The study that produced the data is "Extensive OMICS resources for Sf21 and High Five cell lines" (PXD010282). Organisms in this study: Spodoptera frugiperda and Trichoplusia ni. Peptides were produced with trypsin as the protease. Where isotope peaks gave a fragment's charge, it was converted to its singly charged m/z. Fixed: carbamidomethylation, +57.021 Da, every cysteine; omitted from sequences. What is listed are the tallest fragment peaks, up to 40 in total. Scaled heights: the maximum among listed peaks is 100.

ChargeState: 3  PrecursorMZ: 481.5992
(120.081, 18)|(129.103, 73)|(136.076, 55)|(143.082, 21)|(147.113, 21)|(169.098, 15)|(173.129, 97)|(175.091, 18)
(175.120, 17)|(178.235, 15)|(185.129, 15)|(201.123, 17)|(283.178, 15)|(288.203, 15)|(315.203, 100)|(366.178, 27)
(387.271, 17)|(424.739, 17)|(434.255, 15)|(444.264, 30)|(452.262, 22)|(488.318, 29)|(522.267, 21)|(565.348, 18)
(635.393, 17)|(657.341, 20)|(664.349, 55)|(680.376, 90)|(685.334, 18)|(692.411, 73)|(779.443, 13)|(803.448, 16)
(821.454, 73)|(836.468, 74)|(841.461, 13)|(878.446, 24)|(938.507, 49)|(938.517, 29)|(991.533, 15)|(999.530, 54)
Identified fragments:
y1 147.113
y3 315.203
y4 452.262
y5 565.348
y5(2+) 283.178
y6 680.376
y7 779.443
y8 836.468
y9 999.530
b4 444.264
b6 664.349
b8 878.446
b9 991.533
y1-H2O 129.103
y2-NH3 201.123
y4-H2O 434.255
int PA 169.098
int LA 185.129
int DLH 366.178
imm Y 136.076
Assignment: KLAMYGVDLHPAK [secure, 99%]
Molecular formula: C66H107N17O17S
Theoretical neutral mass: 1441.7752 Da
Mass error: +0.4 ppm
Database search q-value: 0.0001
Order not shown by the fragments: K1-M4, P11-A12